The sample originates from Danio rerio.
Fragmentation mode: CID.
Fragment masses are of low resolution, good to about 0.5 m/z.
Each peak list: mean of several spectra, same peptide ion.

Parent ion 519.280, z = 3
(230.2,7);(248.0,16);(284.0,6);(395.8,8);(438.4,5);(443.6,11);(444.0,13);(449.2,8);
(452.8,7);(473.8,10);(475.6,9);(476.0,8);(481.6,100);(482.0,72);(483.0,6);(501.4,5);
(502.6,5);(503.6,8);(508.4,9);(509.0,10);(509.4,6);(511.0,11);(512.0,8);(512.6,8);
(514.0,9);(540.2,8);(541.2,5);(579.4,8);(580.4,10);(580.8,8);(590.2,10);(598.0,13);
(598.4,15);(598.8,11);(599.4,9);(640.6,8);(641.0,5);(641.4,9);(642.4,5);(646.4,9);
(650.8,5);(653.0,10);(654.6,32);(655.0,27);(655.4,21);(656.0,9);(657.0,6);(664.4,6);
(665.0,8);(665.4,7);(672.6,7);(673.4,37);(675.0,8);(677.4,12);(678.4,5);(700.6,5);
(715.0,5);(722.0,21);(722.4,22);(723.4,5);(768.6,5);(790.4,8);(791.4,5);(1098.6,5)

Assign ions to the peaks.
248.0 is y2 +TK, 540.2 is y4 +YE, 677.4 is y5 +H, 790.4 is y6 +L, 395.8 is y6^2, 473.8 is y8^2 +GV, 580.4 is y10^2 +NV, 673.4 is y11^2 +W, 449.2 is y11^3, 722.0 is y12^2 +P, 481.6 is y12^3, 511.0 is b4, 509.0 is b9^2, 590.2 is b10^2 +Y, 654.6 is b11^2 +E, 678.4 is y5 iso1

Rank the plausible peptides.
#1 LPWNVGVLHYETK [very high]

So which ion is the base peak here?
The peak at m/z 481.6 is the ion y12^3, which here means the last 12 residues (PWNVGVLHYETK), charge 3+.

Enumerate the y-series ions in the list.
y2, y4, y5, y6, y8, y10, y11 and y12.

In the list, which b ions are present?
b4, b9, b10 and b11.

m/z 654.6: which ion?
You are looking at b11^2 at m/z 654.6, which corresponds to the first 11 residues (LPWNVGVLHYE), charge 2+.